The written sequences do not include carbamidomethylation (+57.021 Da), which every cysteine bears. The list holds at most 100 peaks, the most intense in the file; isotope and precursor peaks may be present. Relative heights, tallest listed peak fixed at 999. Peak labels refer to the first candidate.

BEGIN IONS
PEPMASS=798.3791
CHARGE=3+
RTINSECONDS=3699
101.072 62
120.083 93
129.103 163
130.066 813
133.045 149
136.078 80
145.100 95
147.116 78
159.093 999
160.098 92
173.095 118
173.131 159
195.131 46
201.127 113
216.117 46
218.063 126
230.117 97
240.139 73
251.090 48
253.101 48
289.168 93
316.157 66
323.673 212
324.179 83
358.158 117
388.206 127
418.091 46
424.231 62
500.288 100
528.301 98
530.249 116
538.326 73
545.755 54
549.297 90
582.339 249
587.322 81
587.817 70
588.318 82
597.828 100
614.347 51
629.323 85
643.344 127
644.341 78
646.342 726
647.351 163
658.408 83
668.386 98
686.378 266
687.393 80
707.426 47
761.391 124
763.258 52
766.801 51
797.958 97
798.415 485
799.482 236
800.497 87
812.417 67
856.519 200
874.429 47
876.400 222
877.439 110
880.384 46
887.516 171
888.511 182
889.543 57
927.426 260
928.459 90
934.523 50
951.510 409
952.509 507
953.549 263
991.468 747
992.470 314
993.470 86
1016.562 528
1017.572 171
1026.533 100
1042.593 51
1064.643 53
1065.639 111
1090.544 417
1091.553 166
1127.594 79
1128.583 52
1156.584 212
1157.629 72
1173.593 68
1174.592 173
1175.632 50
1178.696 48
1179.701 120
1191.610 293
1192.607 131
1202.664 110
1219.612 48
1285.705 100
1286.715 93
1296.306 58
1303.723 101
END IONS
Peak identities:
- 289.17: y2
- 549.30: y4
- 646.34: y5
- 323.67: y5++
- 876.40: y7
- 545.76: y9++
- 686.38: b6
- 582.34: y5-CH4SO
- 629.32: y5-NH3
- 927.43: y8-CH4SO
- 240.14: b2-H2O
- 133.05: immonium C(cam)
- 159.09: immonium W
- 160.10: immonium W iso1
- 647.35: y5 iso1
Putative peptide: KELESVLGCWTVDDDPLM[Oxidation]NR
Reliability: low

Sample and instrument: The sample analysed here came from Homo sapiens. The digest was prepared with trypsin. The data were collected using HCD fragmentation.